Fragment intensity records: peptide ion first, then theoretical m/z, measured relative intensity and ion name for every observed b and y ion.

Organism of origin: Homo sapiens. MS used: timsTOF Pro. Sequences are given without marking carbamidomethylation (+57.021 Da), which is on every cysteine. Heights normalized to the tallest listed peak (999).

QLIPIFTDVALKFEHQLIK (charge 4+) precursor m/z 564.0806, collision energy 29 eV
[
242.150 ... 468 = b2
260.197 ... 603 = y2
319.703 ... 833 = y5^2
355.234 ... 999 = b3
373.281 ... 603 = y3
452.287 ... 666 = b4
457.758 ... 583 = y7^2
501.340 ... 354 = y4
521.806 ... 104 = y8^2
565.371 ... 270 = b5
578.348 ... 437 = y9^2
613.866 ... 718 = y10^2
638.398 ... 416 = y5
663.401 ... 104 = y11^2
712.439 ... 541 = b6
720.914 ... 677 = y12^2
767.441 ... 448 = y6
771.438 ... 656 = y13^2
844.972 ... 697 = y14^2
901.514 ... 895 = y15^2
914.509 ... 104 = y7
1042.604 ... 448 = y8
1155.688 ... 354 = y9
1226.726 ... 260 = y10
]

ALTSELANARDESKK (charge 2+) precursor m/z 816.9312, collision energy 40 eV
[
275.208 ... 445 = y2
286.176 ... 999 = b3
362.240 ... 504 = y3
491.282 ... 396 = y4
502.251 ... 485 = b5
606.309 ... 445 = y5
615.335 ... 583 = b6
686.372 ... 99 = b7
762.410 ... 237 = y6
800.415 ... 425 = b8
833.448 ... 247 = y7
871.452 ... 663 = b9
947.490 ... 287 = y8
1018.528 ... 583 = y9
1142.580 ... 109 = b11
1260.654 ... 406 = y11
1271.623 ... 504 = b12
1347.686 ... 435 = y12
1358.655 ... 415 = b13
1448.734 ... 109 = y13
]

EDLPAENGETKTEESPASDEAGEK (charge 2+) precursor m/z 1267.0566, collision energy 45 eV
[
404.214 ... 579 = y4
533.257 ... 999 = y5
648.284 ... 421 = y6
655.293 ... 438 = b6
955.400 ... 438 = b9
990.437 ... 876 = y10
1414.633 ... 543 = b13
1543.676 ... 526 = b14
]

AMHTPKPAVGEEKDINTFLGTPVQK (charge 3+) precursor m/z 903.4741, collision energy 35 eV
[
441.191 ... 672 = b4
471.293 ... 872 = y4
629.362 ... 418 = y6
666.339 ... 363 = b6
688.853 ... 999 = b13^2
742.446 ... 436 = y7
746.367 ... 472 = b14^2
834.429 ... 472 = b8
910.454 ... 836 = b17^2
]

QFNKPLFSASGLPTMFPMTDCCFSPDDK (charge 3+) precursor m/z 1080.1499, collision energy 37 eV
[
262.140 ... 287 = y2
474.219 ... 698 = y4
560.793 ... 315 = b10^2
561.251 ... 588 = y5
589.304 ... 150 = b11^2
615.325 ... 534 = b5
645.846 ... 999 = b12^2
708.320 ... 137 = y6
736.778 ... 588 = y12^2
744.896 ... 438 = b14^2
810.312 ... 137 = y13^2
810.416 ... 903 = b15^2
868.351 ... 150 = y7
875.477 ... 329 = b7
883.950 ... 383 = b16^2
974.883 ... 301 = y16^2
997.997 ... 137 = b18^2
1028.381 ... 150 = y8
1033.547 ... 164 = b9
1059.936 ... 465 = y18^2
1103.452 ... 835 = y19^2
1120.579 ... 575 = b10
1186.050 ... 725 = b21^2
1244.456 ... 274 = y10
1290.684 ... 616 = b12
1339.599 ... 561 = b23^2
1472.549 ... 315 = y12
]

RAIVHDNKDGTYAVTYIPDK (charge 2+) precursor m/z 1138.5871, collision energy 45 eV
[
359.193 ... 999 = y3
472.277 ... 483 = y4
577.357 ... 183 = b5
692.384 ... 583 = b6
736.388 ... 200 = y6
1049.549 ... 516 = b9
1207.618 ... 166 = b11
1641.834 ... 166 = b15
]

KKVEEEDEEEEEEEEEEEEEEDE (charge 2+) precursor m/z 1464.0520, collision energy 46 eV
[
485.308 ... 172 = b4
521.173 ... 999 = y4
650.215 ... 156 = y5
779.258 ... 187 = y6
908.300 ... 187 = y7
]

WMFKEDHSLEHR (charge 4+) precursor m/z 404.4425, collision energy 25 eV
[
312.178 ... 649 = y2
389.701 ... 546 = y6^2
441.220 ... 598 = y3
447.215 ... 999 = y7^2
465.195 ... 587 = b3
511.736 ... 515 = y8^2
554.305 ... 659 = y4
575.784 ... 700 = y9^2
593.290 ... 402 = b4
641.337 ... 505 = y5
649.318 ... 773 = y10^2
722.333 ... 113 = b5
778.395 ... 598 = y6
893.422 ... 227 = y7
1022.465 ... 309 = y8
]

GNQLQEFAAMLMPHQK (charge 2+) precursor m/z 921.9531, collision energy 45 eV
[
275.171 ... 139 = y2
300.130 ... 999 = b3
412.230 ... 113 = y3
413.214 ... 386 = b4
509.283 ... 814 = y4
541.273 ... 144 = b5
640.324 ... 855 = y5
670.315 ... 360 = b6
753.408 ... 438 = y6
817.384 ... 304 = b7
884.448 ... 160 = y7
888.421 ... 165 = b8
955.485 ... 190 = y8
959.458 ... 211 = b9
1026.522 ... 108 = y9
1173.591 ... 232 = y10
1203.583 ... 288 = b11
1302.633 ... 170 = y11
1430.692 ... 288 = y12
1431.676 ... 288 = b13
]

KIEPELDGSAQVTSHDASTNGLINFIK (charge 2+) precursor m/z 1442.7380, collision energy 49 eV
[
371.229 ... 291 = b3
521.308 ... 153 = y4
597.324 ... 777 = b5
804.498 ... 555 = y7
825.435 ... 139 = b7
1177.658 ... 569 = y11
1429.743 ... 999 = y13
]

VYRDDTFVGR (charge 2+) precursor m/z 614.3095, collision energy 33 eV
[
232.140 ... 329 = y2
419.240 ... 137 = b3
478.277 ... 356 = y4
534.267 ... 999 = b4
579.325 ... 356 = y5
649.294 ... 602 = b5
694.352 ... 329 = y6
750.342 ... 780 = b6
809.379 ... 780 = y7
897.410 ... 561 = b7
996.479 ... 301 = b8
1053.500 ... 329 = b9
]

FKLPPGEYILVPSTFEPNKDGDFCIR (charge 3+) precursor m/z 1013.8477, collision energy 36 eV
[
276.171 ... 833 = b2
389.255 ... 527 = b3
595.302 ... 833 = y4
611.288 ... 638 = y10^2
749.343 ... 999 = y12^2
767.350 ... 166 = y6
769.424 ... 305 = b7
891.909 ... 153 = y15^2
1010.472 ... 319 = y8
1015.535 ... 416 = b18^2
1223.120 ... 389 = b22^2
1326.144 ... 652 = y23^2
]

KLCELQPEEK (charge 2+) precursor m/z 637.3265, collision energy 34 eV
[
402.217 ... 169 = b3
405.198 ... 222 = y3
502.251 ... 999 = y4
531.260 ... 262 = b4
630.309 ... 249 = y5
644.344 ... 178 = b5
743.393 ... 160 = y6
772.402 ... 284 = b6
869.455 ... 306 = b7
872.436 ... 93 = y7
998.498 ... 160 = b8
1032.467 ... 209 = y8
1127.540 ... 44 = b9
1145.551 ... 44 = y9
]

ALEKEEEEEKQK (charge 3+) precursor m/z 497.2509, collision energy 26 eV
[
202.137 ... 300 = y3^2
275.171 ... 183 = y2
331.179 ... 253 = y5^2
350.679 ... 183 = b6^2
395.701 ... 80 = y6^2
403.266 ... 189 = y3
524.743 ... 153 = y8^2
532.309 ... 159 = y4
571.309 ... 124 = b5
588.791 ... 324 = y9^2
608.291 ... 80 = b10^2
653.312 ... 999 = y10^2
661.352 ... 380 = y5
672.320 ... 71 = b11^2
700.351 ... 174 = b6
709.854 ... 195 = y11^2
790.394 ... 221 = y6
829.394 ... 162 = b7
919.437 ... 136 = y7
958.436 ... 127 = b8
1048.479 ... 115 = y8
1087.479 ... 94 = b9
1176.574 ... 109 = y9
1215.574 ... 29 = b10
]